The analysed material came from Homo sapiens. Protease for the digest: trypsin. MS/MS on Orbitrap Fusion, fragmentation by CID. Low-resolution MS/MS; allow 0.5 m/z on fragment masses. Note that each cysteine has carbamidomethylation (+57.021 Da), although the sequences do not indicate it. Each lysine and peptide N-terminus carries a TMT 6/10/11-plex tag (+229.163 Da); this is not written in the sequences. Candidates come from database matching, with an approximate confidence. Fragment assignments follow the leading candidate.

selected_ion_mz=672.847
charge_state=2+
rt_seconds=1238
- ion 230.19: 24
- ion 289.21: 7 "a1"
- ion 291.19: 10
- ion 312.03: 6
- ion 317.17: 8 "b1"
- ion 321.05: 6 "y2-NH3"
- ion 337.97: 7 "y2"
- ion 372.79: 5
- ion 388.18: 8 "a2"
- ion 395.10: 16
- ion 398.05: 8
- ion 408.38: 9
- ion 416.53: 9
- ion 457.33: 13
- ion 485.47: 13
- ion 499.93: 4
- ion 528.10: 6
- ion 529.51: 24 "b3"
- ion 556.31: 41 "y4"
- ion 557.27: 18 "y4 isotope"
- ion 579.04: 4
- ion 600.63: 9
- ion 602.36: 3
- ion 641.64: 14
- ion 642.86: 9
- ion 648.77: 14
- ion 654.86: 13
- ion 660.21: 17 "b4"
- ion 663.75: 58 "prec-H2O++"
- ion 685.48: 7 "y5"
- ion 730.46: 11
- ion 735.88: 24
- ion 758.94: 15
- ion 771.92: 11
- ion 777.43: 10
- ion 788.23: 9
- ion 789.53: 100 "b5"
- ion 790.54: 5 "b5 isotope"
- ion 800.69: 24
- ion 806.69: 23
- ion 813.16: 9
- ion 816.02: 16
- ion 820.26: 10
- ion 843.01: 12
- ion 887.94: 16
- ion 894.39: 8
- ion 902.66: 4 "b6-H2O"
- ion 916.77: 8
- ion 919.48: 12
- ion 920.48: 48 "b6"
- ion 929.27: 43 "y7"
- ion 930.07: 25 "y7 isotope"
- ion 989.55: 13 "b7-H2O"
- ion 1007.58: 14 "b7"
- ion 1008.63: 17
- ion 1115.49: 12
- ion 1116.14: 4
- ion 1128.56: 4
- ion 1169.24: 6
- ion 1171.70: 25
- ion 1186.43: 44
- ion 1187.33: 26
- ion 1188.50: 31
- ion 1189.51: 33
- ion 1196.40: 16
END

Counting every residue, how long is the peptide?
Its length is 9 residues.

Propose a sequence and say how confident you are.
SVLMEMSYR (confidence 0.99)

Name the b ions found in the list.
b1, b3, b4, b5, b6 and b7.